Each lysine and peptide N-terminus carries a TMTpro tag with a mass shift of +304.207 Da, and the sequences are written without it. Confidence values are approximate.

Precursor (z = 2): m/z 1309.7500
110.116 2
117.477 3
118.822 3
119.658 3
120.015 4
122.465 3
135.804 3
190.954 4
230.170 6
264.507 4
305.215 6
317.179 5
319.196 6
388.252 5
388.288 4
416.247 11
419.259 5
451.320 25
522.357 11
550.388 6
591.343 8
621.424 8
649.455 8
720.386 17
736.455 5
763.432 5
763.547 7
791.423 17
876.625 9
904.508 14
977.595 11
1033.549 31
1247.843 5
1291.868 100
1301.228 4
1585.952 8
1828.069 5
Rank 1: NTAEALEPSPTLILQDVAK 99%
Molecular formula: C104[13C]14H198N24[15N]4O37 | Monoisotopic mass: 2617.4824 Da | Cleavages seen: 11 of 18 | Source protein: Tumor-associated glycoprotein E4 (Pvr, Q60977) | Location: 154-172 | Measured neutral mass: 2617.485 Da | Order not fixed by the main ion series: T2-A3, P8-I13, L14-Q15
Assignments: b7 1033.55; y1 451.32; b5 791.42; b4 720.39; b6 904.51; y2 522.36; y6 977.60; b3 591.34; y12 1585.95; y3 621.42; intact tag 305.22; y14 1828.07; b1 419.26; y4 736.46; a5 763.43; p-NH3++ 1301.23

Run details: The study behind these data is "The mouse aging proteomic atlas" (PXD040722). The biological source of the sample is Mus musculus. Enzyme used for proteolysis: trypsin. Instrument for these spectra: Orbitrap Fusion Lumos.